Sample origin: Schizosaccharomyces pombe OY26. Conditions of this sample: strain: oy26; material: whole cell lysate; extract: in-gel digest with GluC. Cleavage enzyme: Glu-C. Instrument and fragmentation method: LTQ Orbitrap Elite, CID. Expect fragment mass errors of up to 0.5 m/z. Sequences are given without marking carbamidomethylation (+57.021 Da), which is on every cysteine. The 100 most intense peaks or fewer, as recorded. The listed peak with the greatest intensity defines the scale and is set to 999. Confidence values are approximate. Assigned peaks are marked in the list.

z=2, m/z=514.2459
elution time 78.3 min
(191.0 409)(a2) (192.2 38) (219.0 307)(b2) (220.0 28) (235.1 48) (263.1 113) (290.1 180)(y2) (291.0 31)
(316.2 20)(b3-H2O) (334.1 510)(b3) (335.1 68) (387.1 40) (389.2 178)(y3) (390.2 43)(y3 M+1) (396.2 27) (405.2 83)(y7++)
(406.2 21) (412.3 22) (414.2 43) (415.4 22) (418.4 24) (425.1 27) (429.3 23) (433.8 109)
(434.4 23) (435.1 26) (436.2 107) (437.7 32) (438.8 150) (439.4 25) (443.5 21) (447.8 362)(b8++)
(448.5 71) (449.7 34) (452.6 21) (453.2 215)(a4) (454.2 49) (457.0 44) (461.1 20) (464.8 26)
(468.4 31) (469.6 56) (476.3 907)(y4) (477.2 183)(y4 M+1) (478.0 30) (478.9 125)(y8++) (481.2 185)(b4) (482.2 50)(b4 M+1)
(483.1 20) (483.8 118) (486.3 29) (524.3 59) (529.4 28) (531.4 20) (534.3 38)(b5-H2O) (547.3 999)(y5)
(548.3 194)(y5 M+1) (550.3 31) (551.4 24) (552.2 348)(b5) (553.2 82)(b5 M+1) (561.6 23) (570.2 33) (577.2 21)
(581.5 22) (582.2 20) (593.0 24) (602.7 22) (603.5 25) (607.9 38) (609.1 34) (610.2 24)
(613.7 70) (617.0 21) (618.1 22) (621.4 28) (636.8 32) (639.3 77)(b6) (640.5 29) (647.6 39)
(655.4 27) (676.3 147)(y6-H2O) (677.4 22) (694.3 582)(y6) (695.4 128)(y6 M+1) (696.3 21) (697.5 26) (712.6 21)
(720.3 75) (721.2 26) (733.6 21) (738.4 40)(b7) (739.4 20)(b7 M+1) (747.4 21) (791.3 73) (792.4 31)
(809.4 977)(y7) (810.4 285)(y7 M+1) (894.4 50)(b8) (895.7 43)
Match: AFDFASVRD
Confidence: confident
Not ruled out: none
Formula: C46H66N12O15
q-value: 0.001
Protein's organism: Schizosaccharomyces pombe
Neutral mass: 1026.477 Da
Peptide ends: one end was not made by the enzyme
Order not shown by the fragments: none